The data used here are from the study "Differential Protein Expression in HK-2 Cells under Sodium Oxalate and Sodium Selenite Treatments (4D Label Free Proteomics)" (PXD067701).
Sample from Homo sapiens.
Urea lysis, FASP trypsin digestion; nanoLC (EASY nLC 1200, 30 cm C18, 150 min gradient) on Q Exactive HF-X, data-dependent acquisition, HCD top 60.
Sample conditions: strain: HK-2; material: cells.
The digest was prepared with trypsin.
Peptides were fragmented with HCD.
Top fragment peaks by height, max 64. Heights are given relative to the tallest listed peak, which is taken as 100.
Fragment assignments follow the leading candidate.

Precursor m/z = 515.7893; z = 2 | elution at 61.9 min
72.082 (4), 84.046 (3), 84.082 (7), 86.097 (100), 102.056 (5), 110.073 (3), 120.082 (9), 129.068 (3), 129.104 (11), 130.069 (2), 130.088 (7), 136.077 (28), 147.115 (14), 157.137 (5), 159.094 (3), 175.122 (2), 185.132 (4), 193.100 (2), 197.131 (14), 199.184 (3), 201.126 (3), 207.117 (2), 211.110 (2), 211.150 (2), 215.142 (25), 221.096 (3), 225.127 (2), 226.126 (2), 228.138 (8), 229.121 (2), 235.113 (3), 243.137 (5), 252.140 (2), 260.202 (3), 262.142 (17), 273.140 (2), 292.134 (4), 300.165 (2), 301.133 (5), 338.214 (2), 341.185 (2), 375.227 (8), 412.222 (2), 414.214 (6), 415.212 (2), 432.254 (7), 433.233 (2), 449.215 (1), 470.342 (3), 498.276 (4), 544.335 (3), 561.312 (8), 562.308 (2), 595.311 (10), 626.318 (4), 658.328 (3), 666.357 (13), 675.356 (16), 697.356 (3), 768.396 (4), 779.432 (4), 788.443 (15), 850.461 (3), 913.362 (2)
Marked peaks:
147.12	y1 +K
262.14	y2 +D
375.23	y3 +L
561.31	y4 +W
675.36	y5 +N
788.44	y6 +I
243.14	b2 +EI
129.10	y1-H2O
130.09	y1-NH3
658.33	y5-NH3
225.13	b2-H2O
338.21	b3-H2O
102.06	a1
215.14	a2
201.13	internal-LD-CO
228.14	internal-IN
229.12	internal-LD
273.14	internal-NW-CO
301.13	internal-NW
84.05	imm E-H2O
84.08	imm K-NH3
86.10	imm L/I
159.09	imm W
Top candidate: EIINWLDK
Posterior probability: 99%
Alternatives: -
Modified residues: none; Molecular formula: C48H75N11O14; Error: +14.1 ppm; Intensity explained: 61%; From protein: Heat shock cognate 71 kDa protein (HSPA8, P11142); Position in protein: 576-583; Taxon: Homo sapiens; Neutral mass: 1029.564 Da; Specificity: one end was not made by the enzyme